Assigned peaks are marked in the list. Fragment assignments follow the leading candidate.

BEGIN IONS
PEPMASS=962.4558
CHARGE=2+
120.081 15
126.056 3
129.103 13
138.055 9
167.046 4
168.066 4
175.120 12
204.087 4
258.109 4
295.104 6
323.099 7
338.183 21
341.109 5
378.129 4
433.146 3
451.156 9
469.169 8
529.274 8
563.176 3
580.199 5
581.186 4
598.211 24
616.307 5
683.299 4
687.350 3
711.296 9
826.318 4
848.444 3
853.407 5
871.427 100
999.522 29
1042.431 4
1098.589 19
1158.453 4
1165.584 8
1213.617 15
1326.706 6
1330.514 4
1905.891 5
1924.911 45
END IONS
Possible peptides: unknown
Precursor neutral mass: 1922.897 Da

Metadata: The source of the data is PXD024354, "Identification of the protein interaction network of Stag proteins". The analysed material came from Homo sapiens. Sample details: strain: HCT116 RAD21-mAID-mClover OsTIR1; material: chromatin-bound protein immunoprecipitate. The digestion used trypsin. Analysis was carried out on Q Exactive. Processing: isotope clusters collapsed and converted to charge 1; other peaks left as measured.